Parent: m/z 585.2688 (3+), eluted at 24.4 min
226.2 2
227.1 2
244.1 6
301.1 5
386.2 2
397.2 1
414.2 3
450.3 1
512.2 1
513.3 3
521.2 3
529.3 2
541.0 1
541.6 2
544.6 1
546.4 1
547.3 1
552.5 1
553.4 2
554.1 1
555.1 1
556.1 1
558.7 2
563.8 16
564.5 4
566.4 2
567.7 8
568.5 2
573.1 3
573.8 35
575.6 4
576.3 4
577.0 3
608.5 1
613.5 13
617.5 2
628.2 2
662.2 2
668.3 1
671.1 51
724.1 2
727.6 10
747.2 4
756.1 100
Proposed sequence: DQGLDVTKDNM[Oxidation]AM[Oxidation]QR 99%
Theoretical neutral mass: 1752.7771 Da
Share of listed intensity explained: 68%
Precursor neutral mass: 1752.785 Da
Fragment matches: 244.1 -> b2, 301.1 -> b3, 386.2 -> a4, 414.2 -> b4, 513.3 -> y8(2+), 521.2 -> y4, 529.3 -> b5, 563.8 -> y9(2+), 613.5 -> y10(2+), 617.5 -> b11(2+), 671.1 -> y11(2+), 727.6 -> y12(2+), 756.1 -> y13(2+)

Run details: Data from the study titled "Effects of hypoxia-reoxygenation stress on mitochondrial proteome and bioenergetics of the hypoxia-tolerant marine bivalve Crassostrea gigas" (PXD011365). Material from Magallana gigas was analysed. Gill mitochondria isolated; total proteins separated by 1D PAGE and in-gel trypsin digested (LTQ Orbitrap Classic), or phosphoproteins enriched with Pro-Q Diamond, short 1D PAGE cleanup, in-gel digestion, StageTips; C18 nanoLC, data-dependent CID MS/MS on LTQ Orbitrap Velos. The sample: material: gill mitochondria. The protein sample was treated with trypsin for digestion. How were the ions fragmented? By CID. Fragment masses are of low resolution, good to about 0.5 m/z.